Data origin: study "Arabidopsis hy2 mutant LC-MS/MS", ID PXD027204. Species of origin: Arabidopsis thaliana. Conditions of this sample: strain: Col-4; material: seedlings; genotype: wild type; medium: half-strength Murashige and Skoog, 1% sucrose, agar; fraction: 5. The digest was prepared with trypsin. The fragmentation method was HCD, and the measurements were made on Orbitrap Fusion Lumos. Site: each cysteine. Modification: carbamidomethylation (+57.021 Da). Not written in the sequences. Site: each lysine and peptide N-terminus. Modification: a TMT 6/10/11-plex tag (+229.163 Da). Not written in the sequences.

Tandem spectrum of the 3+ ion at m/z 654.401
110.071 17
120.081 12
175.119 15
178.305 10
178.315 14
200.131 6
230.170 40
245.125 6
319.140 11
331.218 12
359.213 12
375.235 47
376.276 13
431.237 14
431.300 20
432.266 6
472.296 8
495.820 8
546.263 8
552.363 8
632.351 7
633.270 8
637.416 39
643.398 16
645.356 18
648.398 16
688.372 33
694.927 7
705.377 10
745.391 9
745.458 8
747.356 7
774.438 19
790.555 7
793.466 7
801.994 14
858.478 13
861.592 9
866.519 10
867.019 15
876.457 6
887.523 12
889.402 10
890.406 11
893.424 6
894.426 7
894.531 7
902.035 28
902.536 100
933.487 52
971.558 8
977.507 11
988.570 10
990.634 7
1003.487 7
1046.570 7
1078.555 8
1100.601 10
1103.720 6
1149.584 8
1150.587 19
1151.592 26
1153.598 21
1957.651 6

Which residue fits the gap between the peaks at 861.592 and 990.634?
The difference is 129.042, which corresponds to glutamate (E), residue mass 129.043.

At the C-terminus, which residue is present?
K, that is, lysine.

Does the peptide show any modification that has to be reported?
Affirmative: deamidation on N4.

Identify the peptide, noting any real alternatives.
ELTN[+0.9840]GILEAGKK (confidence 0.99)

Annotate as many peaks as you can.
230.170  whole tag
637.416  y8²⁺
688.372  b4
431.300  y4²⁺
648.398  prec-H2O³⁺
801.994  y11²⁺
858.478  b6
376.276  y1
359.213  b1
331.218  a1
1100.601  b8
745.391  b5
861.592  y4
745.458  y10²⁺
472.296  b2
495.820  y5²⁺
971.558  b7
552.363  y6²⁺
990.634  y5
790.555  y3
793.466  b11²⁺
694.927  y9²⁺
1103.720  y6

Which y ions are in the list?
y1, y3, y4, y5, y6, y8, y9, y10 and y11.

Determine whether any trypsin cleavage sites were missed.
1 left uncut: after K11.

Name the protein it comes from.
Glutamate-1-semialdehyde 2,1-aminomutase 1, chloroplastic (GSA1, P42799), residues 379 to 390 (shared; other genes: 4).